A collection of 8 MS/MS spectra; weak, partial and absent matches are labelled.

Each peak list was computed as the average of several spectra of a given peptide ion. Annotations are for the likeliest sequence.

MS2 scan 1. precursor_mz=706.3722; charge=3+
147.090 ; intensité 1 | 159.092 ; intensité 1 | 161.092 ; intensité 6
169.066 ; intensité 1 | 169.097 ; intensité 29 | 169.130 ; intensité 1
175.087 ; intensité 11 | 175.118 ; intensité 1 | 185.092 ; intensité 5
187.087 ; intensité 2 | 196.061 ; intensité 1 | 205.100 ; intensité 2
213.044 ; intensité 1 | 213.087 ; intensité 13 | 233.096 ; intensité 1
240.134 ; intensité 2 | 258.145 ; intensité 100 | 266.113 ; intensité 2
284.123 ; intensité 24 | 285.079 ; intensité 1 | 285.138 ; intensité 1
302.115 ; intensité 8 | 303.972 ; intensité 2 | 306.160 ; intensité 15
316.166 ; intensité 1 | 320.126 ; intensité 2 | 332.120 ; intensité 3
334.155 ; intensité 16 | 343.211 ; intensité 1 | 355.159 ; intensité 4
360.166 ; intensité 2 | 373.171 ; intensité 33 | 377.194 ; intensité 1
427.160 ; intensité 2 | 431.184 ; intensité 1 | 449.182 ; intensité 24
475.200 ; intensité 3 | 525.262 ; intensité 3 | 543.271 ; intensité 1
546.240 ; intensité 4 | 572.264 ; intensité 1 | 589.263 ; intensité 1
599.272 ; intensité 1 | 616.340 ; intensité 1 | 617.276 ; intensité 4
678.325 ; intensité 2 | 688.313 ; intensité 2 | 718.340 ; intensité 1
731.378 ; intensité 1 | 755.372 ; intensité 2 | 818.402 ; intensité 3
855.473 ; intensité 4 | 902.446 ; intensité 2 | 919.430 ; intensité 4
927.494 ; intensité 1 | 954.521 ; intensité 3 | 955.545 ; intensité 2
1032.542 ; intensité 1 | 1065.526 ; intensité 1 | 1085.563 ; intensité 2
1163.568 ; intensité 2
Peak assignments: y(1) +R (175.118); y(5) (616.340); y(6) +D (731.378); y(7) +S (818.402); y(8) +T (919.430); y(9) +L (1032.542); y(10) +M (1163.568); b(9) (855.473); b(10) +V (954.521); b(11) +M (1085.563); b(11)++ (543.271); y(8)-NH3 (902.446)
Leading candidate: AVRELAASGVMLTSDENVVR 0.90
Chemical formula: C88H153N27O31S | Theoretical neutral mass: 2116.0947 Da

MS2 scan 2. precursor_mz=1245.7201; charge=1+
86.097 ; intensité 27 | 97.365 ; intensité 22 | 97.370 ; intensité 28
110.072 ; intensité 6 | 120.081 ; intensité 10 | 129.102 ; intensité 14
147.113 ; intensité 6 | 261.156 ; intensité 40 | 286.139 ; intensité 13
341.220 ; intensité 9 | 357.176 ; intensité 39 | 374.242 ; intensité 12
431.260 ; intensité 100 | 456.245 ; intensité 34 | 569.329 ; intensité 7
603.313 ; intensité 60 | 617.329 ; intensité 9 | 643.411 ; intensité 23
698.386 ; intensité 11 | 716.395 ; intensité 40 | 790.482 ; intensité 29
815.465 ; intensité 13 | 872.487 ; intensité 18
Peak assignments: y(1) +K (147.113); y(3) +GG (261.156); y(4) +I (374.242); y(5) +G (431.260); y(7) +LV (643.411); y(8) +F (790.482); b(3) +DLG (286.139); b(4) +A (357.176); b(5) +V (456.245); b(6) +F (603.313); b(7) +L (716.395); b(8) +V (815.465); b(9) +G (872.487); y(1)-H2O (129.102); b(7)-H2O (698.386); internal-LGAV (341.220); immonium L/I (86.097); immonium F (120.081)
Leading candidate: DLGAVFLVGIGGK 0.99
Chemical formula: C58H96N14O16 | Theoretical neutral mass: 1244.7129 Da

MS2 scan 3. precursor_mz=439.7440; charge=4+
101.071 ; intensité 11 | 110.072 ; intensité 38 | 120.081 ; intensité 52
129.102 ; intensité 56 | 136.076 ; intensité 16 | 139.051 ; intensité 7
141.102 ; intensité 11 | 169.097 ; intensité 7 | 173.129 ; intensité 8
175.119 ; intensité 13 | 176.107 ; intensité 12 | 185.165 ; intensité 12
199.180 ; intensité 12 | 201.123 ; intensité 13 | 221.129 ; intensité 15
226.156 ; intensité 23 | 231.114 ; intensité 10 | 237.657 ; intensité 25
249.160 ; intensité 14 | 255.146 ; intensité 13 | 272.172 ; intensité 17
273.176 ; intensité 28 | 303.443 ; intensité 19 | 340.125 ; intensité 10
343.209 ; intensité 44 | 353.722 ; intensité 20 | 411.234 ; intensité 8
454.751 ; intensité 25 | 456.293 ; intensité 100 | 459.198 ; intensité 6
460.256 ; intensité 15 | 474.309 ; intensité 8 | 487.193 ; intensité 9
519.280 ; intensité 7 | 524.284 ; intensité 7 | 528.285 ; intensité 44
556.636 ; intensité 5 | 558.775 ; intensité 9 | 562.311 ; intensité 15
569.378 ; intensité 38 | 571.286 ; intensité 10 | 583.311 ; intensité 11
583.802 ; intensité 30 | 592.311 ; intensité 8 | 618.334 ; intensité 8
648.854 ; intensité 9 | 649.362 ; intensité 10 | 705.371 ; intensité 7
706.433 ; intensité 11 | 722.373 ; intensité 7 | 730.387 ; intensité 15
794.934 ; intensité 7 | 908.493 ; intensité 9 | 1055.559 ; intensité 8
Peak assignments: y(1) +R (175.119); y(2) +P (272.172); y(3) +A (343.209); y(4) +I (456.293); y(5) +I (569.378); y(6) +H (706.433); y(6)++ (353.722); y(7)++ +D (411.234); y(8) +S (908.493); y(8)++ (454.751); y(9) +F (1055.559); y(9)++ (528.285); y(10)++ +Q (592.311); y(11)++ +I (648.854); y(12)++ +Y (730.387); y(14)+++ +PK (562.311); b(2) +AP (169.097); b(4) +KY (460.256); y(2)-NH3 (255.146); y(9)-H2O++ (519.280); y(10)-H2O++ (583.311); y(10)-NH3++ (583.802); a(2) (141.102); internal-PK (226.156); internal-SDH (340.125); internal-FSDH (487.193); immonium Q (101.071); immonium H (110.072); immonium F (120.081); immonium Y (136.076); y(11)++ iso1 (649.362)
Leading candidate: APKYIQFSDHIIAPR 0.99
Chemical formula: C82H126N22O21 | Theoretical neutral mass: 1754.9468 Da

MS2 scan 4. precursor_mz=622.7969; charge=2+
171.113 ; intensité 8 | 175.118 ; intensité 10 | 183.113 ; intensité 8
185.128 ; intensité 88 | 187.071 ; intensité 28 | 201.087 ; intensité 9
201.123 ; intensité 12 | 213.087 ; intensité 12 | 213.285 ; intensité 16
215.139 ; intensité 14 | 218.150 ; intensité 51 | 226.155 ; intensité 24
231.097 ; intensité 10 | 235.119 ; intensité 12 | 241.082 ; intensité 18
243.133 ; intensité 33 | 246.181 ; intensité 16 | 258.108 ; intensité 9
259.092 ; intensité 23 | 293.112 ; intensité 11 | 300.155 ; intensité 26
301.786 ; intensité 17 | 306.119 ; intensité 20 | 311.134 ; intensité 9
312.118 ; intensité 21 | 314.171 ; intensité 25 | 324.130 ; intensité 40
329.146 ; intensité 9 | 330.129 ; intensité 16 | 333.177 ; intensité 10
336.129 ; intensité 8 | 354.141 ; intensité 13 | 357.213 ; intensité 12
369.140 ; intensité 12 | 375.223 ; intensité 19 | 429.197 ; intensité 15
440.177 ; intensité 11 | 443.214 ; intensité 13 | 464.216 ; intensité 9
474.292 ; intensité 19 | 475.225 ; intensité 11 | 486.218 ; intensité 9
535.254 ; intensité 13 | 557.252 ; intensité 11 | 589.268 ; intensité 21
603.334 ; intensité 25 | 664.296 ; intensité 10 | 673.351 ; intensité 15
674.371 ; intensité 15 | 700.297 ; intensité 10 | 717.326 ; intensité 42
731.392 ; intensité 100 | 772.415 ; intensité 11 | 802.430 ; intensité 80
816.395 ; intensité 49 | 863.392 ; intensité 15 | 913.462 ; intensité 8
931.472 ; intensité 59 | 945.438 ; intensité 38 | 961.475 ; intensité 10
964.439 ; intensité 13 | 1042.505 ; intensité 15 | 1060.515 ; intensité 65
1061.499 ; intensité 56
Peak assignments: y(1) +R (175.118); y(4) +GNE (475.225); y(5) +N (589.268); y(6) +Q (717.326); y(7) +V (816.395); y(8) +E (945.438); b(2) +DA (187.071); b(3) +L (300.155); b(4) +E (429.197); y(6)-NH3 (700.297); y(8)-H2O++ (464.216)
Leading candidate: DALEVQNGNER 0.99
Chemical formula: C49H81N17O21 | Theoretical neutral mass: 1243.5793 Da

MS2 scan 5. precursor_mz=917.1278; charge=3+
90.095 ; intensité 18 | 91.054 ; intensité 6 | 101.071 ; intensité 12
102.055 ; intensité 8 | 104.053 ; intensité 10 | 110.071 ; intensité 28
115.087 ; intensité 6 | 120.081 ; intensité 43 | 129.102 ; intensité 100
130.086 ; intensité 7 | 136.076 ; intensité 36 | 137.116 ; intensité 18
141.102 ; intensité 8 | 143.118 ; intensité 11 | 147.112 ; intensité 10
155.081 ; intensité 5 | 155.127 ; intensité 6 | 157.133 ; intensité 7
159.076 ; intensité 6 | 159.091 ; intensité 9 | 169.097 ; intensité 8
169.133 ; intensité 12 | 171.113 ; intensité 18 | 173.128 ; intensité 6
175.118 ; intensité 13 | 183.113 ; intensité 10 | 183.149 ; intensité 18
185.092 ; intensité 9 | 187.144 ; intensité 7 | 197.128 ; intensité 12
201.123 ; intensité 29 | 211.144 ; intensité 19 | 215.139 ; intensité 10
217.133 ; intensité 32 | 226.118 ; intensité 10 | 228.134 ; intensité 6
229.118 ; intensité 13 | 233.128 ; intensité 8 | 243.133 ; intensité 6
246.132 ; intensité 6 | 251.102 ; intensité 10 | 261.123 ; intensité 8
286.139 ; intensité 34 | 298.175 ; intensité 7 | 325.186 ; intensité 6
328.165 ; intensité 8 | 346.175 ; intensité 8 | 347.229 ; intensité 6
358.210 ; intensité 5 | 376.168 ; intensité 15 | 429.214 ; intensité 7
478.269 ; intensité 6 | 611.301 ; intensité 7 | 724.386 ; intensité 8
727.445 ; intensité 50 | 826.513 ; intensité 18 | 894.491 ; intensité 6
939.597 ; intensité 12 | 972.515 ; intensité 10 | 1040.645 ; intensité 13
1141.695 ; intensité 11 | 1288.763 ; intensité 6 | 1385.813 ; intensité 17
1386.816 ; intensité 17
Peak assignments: y(1) +K (147.112); y(3) +SL (347.229); y(4) +M (478.269); b(2) +DI (229.118); y(1)-H2O (129.102); y(1)-NH3 (130.086); a(2) (201.123); immonium E (102.055); immonium M (104.053); immonium H (110.071); immonium F (120.081)
Leading candidate: DIKPFMVADALADFSRDEHLMSLK 0.60; or anything else 0.40

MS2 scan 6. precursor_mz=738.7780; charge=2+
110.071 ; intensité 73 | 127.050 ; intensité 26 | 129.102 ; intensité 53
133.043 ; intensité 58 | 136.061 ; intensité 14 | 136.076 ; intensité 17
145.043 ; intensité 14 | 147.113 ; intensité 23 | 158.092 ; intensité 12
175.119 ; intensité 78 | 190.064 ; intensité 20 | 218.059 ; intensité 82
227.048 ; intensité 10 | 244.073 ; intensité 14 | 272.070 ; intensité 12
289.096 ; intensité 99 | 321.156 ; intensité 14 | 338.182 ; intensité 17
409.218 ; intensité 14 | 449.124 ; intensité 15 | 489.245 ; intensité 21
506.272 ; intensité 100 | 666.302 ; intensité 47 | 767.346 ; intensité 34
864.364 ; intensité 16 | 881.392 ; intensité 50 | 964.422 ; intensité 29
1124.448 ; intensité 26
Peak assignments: y(1) +R (175.119); y(2) +Y (338.182); y(3) +A (409.218); y(4) +P (506.272); y(5) +C[Carbamidomethyl] (666.302); y(6) +T (767.346); y(7) +N (881.392); b(2) +C[Carbamidomethyl]G (218.059); b(3) +A (289.096); b(4) +C[Carbamidomethyl] (449.124); y(1)-NH3 (158.092); y(2)-NH3 (321.156); y(4)-NH3 (489.245); y(7)-NH3 (864.364); y(8)-CH4SO (964.422); y(9)-CH4SO (1124.448); a(1) (133.043); a(2) (190.064); immonium Y (136.076)
Leading candidate: C[Carbamidomethyl]GAC[Carbamidomethyl]M[Oxidation]NTC[Carbamidomethyl]PAYR 0.99
Chemical formula: C56H89N19O20S4 | Theoretical neutral mass: 1475.5414 Da

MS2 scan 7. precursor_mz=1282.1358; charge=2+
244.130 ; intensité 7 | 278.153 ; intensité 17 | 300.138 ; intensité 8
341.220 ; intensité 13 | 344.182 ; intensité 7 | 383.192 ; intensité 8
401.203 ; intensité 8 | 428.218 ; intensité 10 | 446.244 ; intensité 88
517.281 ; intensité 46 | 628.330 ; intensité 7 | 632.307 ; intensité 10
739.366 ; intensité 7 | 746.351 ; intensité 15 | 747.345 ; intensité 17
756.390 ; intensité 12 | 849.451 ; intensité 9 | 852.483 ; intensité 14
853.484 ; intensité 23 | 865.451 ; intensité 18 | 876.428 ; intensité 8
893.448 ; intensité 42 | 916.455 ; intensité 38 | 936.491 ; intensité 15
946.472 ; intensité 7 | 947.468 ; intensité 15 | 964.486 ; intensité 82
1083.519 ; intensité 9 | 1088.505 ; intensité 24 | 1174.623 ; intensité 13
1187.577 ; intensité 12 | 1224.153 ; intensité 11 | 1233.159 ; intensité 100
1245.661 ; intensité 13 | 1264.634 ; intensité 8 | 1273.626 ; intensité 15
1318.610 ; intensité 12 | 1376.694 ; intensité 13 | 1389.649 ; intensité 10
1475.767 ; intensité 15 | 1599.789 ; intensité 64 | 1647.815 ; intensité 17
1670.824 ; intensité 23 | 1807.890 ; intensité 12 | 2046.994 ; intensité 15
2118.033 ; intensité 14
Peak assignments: y(2) +MK (278.153); y(4) +PA (446.244); y(5) +A (517.281); y(6) +D (632.307); y(7) +N (746.351); y(9) +GI (916.455); y(11) +GD (1088.505); y(12) +V (1187.577); y(13) +M (1318.610); y(14) +A (1389.649); y(16) +PL (1599.789); y(17) +A (1670.824); y(18) +H (1807.890); b(4) (401.203); b(6) +LN (628.330); b(7) +Q (756.390); b(8) +H (893.448); b(9) +A (964.486); b(11) +PL (1174.623); b(12) +A (1245.661); b(13) +M (1376.694); b(14) +V (1475.767); b(16) +GD (1647.815); b(20) (2046.994); b(21) +A (2118.033); b(4)-H2O (383.192); b(7)-NH3 (739.366); b(8)-NH3 (876.428); b(9)-H2O (946.472); b(9)-NH3 (947.468); a(8) (865.451); a(9) (936.491); parent-NH3++ (1273.626); internal-PAM (300.138); internal-TEL (344.182)
Leading candidate: AVTELNQHAPLAMVGDGINDAPAMK 0.99
Chemical formula: C109H179N31O36S2 | Theoretical neutral mass: 2562.2570 Da

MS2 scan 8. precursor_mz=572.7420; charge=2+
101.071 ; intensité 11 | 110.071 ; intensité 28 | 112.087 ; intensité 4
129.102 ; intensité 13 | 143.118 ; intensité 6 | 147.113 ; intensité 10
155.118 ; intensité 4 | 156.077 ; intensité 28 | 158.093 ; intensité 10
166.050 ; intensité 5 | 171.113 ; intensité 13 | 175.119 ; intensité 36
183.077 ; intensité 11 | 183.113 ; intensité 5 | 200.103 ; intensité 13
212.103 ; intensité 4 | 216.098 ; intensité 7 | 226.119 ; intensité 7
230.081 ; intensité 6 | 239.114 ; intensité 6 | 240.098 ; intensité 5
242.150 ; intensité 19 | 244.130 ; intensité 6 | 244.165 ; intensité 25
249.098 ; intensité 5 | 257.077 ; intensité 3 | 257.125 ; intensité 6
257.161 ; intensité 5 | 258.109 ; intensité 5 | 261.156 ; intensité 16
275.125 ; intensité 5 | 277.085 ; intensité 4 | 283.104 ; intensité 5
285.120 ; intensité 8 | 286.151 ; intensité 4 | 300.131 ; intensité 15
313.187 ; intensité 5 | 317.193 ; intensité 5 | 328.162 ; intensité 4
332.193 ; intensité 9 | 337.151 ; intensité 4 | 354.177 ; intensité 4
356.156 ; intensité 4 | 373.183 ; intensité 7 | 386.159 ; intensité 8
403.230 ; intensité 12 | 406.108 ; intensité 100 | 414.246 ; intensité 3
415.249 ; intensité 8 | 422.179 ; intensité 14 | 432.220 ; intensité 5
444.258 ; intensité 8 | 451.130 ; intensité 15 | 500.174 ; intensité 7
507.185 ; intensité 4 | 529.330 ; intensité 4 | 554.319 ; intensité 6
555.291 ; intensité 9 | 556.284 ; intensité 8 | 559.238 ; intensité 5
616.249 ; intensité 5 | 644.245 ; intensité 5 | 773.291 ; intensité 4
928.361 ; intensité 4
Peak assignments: y(1) +H (156.077); y(2) +E (285.120); y(3) +H (422.179); y(4) +H (559.238); b(2) +AQ (200.103); b(3) +Q (328.162); y(7)-NH3 (928.361); b(2)-NH3 (183.077); immonium Q (101.071); immonium H (110.071)
Leading candidate: AQQEEHHEH 0.99
Chemical formula: C46H65N17O18 | Theoretical neutral mass: 1143.4693 Da

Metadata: Sample organism: Escherichia coli. Method used for fragmentation: HCD.